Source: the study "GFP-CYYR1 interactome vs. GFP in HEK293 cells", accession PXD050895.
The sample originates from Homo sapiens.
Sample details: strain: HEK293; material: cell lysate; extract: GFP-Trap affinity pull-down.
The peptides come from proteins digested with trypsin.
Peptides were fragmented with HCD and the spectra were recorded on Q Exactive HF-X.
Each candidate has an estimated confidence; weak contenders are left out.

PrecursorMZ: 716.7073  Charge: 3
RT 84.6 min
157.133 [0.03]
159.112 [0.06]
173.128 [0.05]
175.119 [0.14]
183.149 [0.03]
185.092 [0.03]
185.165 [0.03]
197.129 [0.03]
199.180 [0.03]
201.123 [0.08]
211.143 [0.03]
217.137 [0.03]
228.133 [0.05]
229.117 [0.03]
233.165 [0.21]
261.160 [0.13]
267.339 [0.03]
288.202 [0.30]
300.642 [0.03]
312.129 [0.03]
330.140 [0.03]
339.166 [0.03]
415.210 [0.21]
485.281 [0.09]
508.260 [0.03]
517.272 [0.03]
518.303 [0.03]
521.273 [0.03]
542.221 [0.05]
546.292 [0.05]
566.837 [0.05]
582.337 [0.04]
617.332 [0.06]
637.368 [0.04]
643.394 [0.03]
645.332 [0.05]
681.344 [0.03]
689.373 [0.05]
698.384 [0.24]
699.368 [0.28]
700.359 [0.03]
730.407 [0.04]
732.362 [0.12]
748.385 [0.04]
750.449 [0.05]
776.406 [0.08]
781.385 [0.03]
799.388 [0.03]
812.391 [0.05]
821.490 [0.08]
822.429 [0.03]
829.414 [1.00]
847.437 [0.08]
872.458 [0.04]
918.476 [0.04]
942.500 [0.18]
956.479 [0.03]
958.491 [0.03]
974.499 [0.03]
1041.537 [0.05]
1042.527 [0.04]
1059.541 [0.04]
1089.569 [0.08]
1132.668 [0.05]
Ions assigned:
175.119: y1+
288.202: y2+
517.272: y4+
645.332: y5+
732.362: y6+
829.414: y7+
415.210: y7++
942.500: y8+
1089.569: y9+
261.160: b2+
546.292: b5+
617.332: b6+
730.407: b7+
958.491: b9+
1059.541: b10+
812.391: y7-NH3+
1041.537: b10-H2O+
1042.527: b10-NH3+
233.165: a2+
183.149: internal-LP-CO
185.092: internal-PS
201.123: internal-DL-CO
211.143: internal-LP
228.133: internal-IN
229.117: internal-DL
312.129: internal-NNT-H2O
330.140: internal-NNT
542.221: internal-PSQND
Potential peptides:
1) LFEGVAINNTFLPSQNDLR 0.99
Molecular formula: C96H150N26O30; Calculated mass: 2147.1011 Da; Explained intensity: 62%; Organism: Homo sapiens; Observed mass: 2147.100 Da